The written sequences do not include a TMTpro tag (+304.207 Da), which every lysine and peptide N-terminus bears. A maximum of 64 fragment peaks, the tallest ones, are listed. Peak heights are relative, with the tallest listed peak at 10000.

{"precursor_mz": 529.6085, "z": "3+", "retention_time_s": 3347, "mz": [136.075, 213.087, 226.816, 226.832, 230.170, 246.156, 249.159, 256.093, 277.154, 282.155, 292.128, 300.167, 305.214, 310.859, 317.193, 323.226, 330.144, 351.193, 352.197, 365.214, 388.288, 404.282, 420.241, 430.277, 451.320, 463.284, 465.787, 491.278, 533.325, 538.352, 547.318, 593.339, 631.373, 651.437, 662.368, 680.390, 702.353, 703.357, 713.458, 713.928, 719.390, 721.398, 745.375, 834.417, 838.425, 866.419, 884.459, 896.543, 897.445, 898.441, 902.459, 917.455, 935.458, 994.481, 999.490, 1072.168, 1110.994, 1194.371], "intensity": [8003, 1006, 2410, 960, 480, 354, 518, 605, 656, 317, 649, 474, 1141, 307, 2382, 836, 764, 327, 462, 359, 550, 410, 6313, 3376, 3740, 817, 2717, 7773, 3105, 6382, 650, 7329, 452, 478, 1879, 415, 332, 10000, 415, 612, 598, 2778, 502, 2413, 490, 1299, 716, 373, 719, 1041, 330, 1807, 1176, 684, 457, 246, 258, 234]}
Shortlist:
1. DAPDYQYLAAR (0.99)
PTMs: only the fixed ones; Calculated mass: 1585.8061 Da; Bond coverage: 9 of 10; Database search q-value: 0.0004; Precursor neutral mass: 1585.804 Da; Order taken from the database: A10-R11
Interpreted peaks: {"246.156": "y2", "317.193": "y3", "430.277": "y4", "593.339": "y5", "721.398": "y6", "884.459": "y7", "999.490": "y8", "420.241": "b1", "491.278": "b2", "703.357": "b4", "866.419": "b5", "994.481": "b6", "300.167": "y3-NH3", "463.284": "a2", "838.425": "a5", "213.087": "PD internal", "249.159": "YL-CO internal", "277.154": "YL internal", "292.128": "YQ internal", "136.075": "imm(Y)", "305.214": "intact tag"}

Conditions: For digestion, trypsin was used. Measurements were performed with Orbitrap Fusion Lumos as the instrument.